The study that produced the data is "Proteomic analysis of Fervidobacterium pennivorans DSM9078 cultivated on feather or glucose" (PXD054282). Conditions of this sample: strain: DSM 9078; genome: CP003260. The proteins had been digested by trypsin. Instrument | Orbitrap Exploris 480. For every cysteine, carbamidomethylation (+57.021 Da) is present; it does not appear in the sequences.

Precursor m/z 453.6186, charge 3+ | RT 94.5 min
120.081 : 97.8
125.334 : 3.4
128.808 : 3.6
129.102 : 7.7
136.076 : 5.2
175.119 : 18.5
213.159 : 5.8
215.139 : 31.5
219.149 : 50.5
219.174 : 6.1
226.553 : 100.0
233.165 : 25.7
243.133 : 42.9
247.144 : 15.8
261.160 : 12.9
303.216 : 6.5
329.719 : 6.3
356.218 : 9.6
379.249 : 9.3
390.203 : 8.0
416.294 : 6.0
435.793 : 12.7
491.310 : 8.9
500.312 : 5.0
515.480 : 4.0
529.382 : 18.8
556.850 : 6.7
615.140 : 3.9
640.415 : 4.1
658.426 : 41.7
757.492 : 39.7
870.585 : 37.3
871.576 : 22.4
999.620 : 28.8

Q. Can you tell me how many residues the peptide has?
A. Residues: 11.

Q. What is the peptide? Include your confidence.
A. VFLELVELLKR (confidence 99%)

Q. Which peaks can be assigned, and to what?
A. {"y1+": 175.119, "y2+": 303.216, "y3+": 416.294, "y4+": 529.382, "y5+": 658.426, "y5++": 329.719, "y6+": 757.492, "y6++": 379.249, "y7+": 870.585, "y7++": 435.793, "y8+": 999.620, "y8++": 500.312, "y9++": 556.850, "b2+": 247.144, "y5-H2O+": 640.415, "y8-H2O++": 491.310, "a2+": 219.149, "internal LV": 213.159, "internal LE-CO": 215.139, "internal FL-CO": 233.165, "internal LE": 243.133, "internal FL": 261.160, "internal LEL": 356.218, "internal FLE": 390.203, "F immonium": 120.081}

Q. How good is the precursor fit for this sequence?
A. m/z calculated: 453.6184. Resulting error: +0.5 ppm.

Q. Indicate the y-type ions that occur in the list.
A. y1, y2, y3, y4, y5, y6, y7, y8 and y9.

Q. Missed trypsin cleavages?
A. n = 1; after K10.